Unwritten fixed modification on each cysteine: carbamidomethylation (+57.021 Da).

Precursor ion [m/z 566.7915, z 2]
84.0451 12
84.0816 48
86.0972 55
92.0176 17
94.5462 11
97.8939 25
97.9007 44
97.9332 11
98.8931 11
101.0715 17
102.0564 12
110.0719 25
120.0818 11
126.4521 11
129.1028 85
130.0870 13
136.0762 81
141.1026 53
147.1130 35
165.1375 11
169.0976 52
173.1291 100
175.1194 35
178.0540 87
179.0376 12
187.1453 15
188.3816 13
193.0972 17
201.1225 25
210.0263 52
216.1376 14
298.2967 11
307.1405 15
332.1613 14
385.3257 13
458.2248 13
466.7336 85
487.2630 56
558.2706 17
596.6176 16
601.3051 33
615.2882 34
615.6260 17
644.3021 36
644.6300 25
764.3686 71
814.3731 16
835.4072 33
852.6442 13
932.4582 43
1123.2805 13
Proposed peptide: TVPAYNPSQR [firm, 99%]
Modifications: none
Molecular formula: C49H77N15O16
Theoretical neutral mass: 1131.5673 Da
Matched intensity: 39%
Cleavages seen: 6 of 9
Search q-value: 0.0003
Stretches of unproven order: T1-V2, P7-Q9
Peak annotations:
Imm-Q-NH3: 84.0451
Imm-Q: 101.0715
Imm-Y: 136.0762
a2: 173.1291
y1: 175.1194
b2: 201.1225
int PAY: 332.1613
y8-NH3++: 458.2248
y8++: 466.7336
y4: 487.2630
y5: 601.3051
y6: 764.3686
y7: 835.4072
y8: 932.4582

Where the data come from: Species sampled: Arabidopsis thaliana. Proteins were cut into peptides with trypsin. MS/MS acquired on Q Exactive.